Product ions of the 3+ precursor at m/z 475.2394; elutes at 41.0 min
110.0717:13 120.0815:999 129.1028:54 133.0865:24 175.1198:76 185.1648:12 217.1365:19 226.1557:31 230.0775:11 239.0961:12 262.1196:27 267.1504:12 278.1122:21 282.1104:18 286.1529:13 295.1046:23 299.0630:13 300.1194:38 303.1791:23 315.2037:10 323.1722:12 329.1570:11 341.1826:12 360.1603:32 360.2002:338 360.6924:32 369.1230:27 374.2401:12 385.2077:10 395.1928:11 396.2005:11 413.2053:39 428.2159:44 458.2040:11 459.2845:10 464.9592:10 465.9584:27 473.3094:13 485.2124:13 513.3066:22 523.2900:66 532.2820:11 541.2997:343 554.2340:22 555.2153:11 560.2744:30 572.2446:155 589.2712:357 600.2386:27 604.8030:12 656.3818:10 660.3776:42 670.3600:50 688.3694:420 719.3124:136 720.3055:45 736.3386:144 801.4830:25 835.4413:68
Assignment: KPDSLFFNDGQR
Confidence: 0.99
Elemental formula: C63H94N18O20
Backbone bonds with an ion: 9 of 11
Species: Homo sapiens
Precursor neutral mass: 1422.696 Da
Assigned peaks:
| m/z | ion |
|---|---|
| 175.1198 | y1 |
| 303.1791 | y2 |
| 360.2002 | y3 |
| 589.2712 | y5 |
| 736.3386 | y6 |
| 226.1557 | b2 |
| 341.1826 | b3 |
| 428.2159 | b4 |
| 541.2997 | b5 |
| 688.3694 | b6 |
| 835.4413 | b7 |
| 286.1529 | y2-NH3 |
| 458.2040 | y4-NH3 |
| 572.2446 | y5-NH3 |
| 719.3124 | y6-NH3 |
| 360.1603 | y6-NH3(2+) |
| 323.1722 | b3-H2O |
| 523.2900 | b5-H2O |
| 670.3600 | b6-H2O |
| 513.3066 | a5 |
| 660.3776 | a6 |
| 230.0775 | int ND |
| 262.1196 | int FN |
| 282.1104 | int PDS-H2O |
| 300.1194 | int PDS |
| 413.2053 | int PDSL |
| 560.2744 | int PDSLF |
| 120.0815 | imm(F) |

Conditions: The sample analysed here came from Homo sapiens. Fragmentation was carried out by HCD.